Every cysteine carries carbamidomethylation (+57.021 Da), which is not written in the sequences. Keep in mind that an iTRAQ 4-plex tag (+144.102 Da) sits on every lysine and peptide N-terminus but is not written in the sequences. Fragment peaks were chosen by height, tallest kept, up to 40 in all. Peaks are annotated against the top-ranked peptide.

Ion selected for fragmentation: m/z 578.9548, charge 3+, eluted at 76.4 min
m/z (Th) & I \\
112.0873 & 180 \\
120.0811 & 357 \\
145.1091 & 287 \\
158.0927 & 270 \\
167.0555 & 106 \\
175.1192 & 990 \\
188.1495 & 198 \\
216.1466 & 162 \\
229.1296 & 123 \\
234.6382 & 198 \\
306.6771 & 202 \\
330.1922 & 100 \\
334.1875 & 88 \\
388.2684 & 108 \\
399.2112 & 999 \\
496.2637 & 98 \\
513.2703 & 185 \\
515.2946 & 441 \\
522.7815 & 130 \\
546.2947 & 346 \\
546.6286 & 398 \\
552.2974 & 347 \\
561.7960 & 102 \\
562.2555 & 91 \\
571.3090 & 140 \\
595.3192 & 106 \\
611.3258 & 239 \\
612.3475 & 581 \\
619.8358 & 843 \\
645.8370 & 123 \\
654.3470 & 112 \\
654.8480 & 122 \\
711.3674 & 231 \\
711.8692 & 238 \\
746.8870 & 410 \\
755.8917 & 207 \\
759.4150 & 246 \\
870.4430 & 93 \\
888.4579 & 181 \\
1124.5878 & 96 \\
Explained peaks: {"immonium R-17": 112.0873, "immonium F": 120.0811, "cleaved tag": 145.1091, "y1-17": 158.0927, "y1": 175.1192, "a1": 188.1495, "b1": 216.1466, "y2-17": 229.1296, "y6^2": 306.6771, "b2": 330.1922, "b3-98": 399.2112, "b4-98": 496.2637, "b8-98^2": 513.2703, "y5": 515.2946, "y9^2": 522.7815, "precursor-98^3": 546.2947, "precursor-98^3 isotope": 546.6286, "b9-98^2": 561.7960, "b8^2": 562.2555, "y10^2": 571.3090, "y6-17": 595.3192, "y11-17^2": 611.3258, "y6": 612.3475, "y11^2": 619.8358, "b11-98^2": 645.8370, "y12-98^2": 654.3470, "y12-98^2 isotope": 654.8480, "y13-98^2": 711.3674, "y13-98^2 isotope": 711.8692, "y7": 759.4150, "y8-18": 870.4430, "y8": 888.4579, "y10-17": 1124.5878}
Candidates: {"ANS(+79.97)PPREFPPATAR": 0.99}
Mods: phosphorylation on S3
Monoisotopic mass: 1733.8372 Da
Share of listed intensity explained: 86%
Cleavages seen: 10 of 13
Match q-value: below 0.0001
Precursor neutral mass: 1733.843 Da
Order not shown by the fragments: P10-A13

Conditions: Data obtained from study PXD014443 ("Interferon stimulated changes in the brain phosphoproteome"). This sample is of Mus musculus origin. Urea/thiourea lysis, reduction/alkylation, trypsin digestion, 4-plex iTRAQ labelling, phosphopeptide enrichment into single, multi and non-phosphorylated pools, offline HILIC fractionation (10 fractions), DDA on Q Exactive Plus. Sample details: material: primary astrocytes; extract: singly phosphorylated peptides; fraction: 2. The enzyme used for digestion was trypsin.